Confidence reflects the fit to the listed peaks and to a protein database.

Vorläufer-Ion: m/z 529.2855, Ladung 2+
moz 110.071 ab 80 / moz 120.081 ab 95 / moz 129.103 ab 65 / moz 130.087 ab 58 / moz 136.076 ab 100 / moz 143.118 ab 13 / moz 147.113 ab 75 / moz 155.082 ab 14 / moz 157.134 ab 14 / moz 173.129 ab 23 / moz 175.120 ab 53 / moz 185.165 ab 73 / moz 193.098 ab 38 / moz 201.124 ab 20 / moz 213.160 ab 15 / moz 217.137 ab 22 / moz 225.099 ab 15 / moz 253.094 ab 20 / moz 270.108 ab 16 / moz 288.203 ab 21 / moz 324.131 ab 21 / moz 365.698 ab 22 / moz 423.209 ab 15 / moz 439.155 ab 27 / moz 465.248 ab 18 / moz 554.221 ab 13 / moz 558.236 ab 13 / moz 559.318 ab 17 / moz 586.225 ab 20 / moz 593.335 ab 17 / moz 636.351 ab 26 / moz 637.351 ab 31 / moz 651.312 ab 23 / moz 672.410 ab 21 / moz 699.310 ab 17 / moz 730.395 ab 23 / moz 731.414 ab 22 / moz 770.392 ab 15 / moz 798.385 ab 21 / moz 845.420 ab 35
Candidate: LVDHADFLK
Reliability: 0.99
Modifications: none; Elemental formula: C49H76N12O14; Mass error: -3.7 ppm; Matched intensity: 57%; Bond coverage: 6 of 8; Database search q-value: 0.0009; Precursor neutral mass: 1056.556 Da; Specificity: one end was not made by the enzyme
Assignments: 110.071 Imm-H; 120.081 Imm-F; 129.103 y1-H2O; 130.087 y1-NH3; 147.113 y1; 185.165 a2; 213.160 b2; 225.099 internal DH-CO; 253.094 internal DH; 324.131 internal DHA; 365.698 y6^2; 423.209 y7^2; 465.248 b4; 593.335 y5; 651.312 b6; 730.395 y6; 770.392 a7; 798.385 b7; 845.420 y7

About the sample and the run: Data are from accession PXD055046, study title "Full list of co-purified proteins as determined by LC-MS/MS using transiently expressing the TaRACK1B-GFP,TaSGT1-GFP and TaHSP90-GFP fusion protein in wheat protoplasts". Species of origin: Triticum aestivum. Experimental condition: material: protoplasts; genotype: transient expression of TaSGT1-GFP; treatment: bait TaSGT1-GFP; time: 16 h after transfection; extract: immunoprecipitation eluate. Proteolysis was carried out with trypsin. Spectra were acquired by HCD fragmentation.